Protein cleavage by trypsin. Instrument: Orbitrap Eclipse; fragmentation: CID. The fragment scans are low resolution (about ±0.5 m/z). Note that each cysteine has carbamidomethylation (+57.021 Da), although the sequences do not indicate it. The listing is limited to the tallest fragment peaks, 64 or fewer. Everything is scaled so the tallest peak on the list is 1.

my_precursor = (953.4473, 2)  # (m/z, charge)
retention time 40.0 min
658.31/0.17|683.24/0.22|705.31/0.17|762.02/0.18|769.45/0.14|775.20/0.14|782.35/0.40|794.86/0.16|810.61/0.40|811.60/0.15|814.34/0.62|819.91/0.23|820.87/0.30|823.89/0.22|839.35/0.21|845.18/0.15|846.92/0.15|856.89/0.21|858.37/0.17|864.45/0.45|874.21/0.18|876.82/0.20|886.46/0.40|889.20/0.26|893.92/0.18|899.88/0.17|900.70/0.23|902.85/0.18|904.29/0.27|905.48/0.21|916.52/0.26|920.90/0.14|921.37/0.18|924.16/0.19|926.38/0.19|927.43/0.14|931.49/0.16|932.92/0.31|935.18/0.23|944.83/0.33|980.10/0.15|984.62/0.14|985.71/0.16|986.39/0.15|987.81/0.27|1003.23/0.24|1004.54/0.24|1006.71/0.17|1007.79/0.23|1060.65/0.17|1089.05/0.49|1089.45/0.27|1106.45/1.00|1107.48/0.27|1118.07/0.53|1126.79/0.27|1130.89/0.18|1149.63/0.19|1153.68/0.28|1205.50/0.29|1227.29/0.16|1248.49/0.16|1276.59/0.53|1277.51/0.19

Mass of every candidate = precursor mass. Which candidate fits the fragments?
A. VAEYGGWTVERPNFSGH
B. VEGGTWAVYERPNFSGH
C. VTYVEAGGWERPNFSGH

Answer: B

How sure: high
Ions assigned:
- 658.31: y6
- 814.34: y7
- 1106.45: y9
- 1205.50: y10
- 1276.59: y11
- 1248.49: b11
- 683.24: b7-H2O
- 782.35: y13^2 or b8-H2O
- 944.83: parent-H2O^2
- 1107.48: y9 isotope
- 1277.51: y11 isotope